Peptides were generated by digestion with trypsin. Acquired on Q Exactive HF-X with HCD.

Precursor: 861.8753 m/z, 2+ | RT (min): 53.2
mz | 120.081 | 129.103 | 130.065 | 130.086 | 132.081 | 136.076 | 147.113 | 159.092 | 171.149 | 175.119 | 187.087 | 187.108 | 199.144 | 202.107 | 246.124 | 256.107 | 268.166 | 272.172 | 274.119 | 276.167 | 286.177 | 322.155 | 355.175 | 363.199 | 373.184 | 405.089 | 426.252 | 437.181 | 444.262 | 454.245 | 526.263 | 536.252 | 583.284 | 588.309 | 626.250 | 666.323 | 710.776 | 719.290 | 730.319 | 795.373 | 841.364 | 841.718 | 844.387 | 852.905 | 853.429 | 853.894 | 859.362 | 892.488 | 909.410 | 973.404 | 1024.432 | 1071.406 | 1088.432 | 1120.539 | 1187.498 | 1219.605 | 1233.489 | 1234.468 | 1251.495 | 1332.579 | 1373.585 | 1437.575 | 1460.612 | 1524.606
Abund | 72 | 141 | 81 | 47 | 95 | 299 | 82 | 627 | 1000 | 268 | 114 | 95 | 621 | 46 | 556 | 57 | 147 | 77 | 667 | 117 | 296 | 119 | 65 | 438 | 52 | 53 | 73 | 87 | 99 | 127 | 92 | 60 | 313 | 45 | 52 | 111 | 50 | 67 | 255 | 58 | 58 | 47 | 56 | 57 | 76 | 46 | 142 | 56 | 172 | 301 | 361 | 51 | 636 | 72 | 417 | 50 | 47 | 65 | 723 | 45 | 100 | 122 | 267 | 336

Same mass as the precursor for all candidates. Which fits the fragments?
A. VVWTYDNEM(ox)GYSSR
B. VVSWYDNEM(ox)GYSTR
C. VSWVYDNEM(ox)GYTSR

B, namely VVSWYDNEM(ox)GYSTR. b and y ions with a match: 3 for A, 16 for B and 12 for C.

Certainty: 99%
Matched peaks:
- 136.076: Y immonium
- 159.092: W immonium
- 171.149: a2+
- 175.119: y1+
- 187.108: internal VS
- 199.144: b2+
- 246.124: internal SW-CO
- 256.107: internal SW-H2O
- 268.166: b3-H2O+
- 274.119: internal SW
- 276.167: y2+
- 286.177: b3+
- 363.199: y3+
- 437.181: internal SWY
- 454.245: b4-H2O+
- 526.263: y4+
- 536.252: internal VSWY
- 583.284: y5+
- 626.250: y10++
- 666.323: y6-CH4SO+
- 710.776: y11-NH3++
- 719.290: y11++
- 730.319: y6+
- 859.362: y7+
- 909.410: y8-CH4SO+
- 973.404: y8+
- 1024.432: y9-CH4SO+
- 1071.406: y9-NH3+
- 1088.432: y9+
- 1187.498: y10-CH4SO+
- 1233.489: y10-H2O+
- 1234.468: y10-NH3+
- 1251.495: y10+
- 1373.585: y11-CH4SO+
- 1437.575: y11+
- 1460.612: y12-CH4SO+
- 1524.606: y12+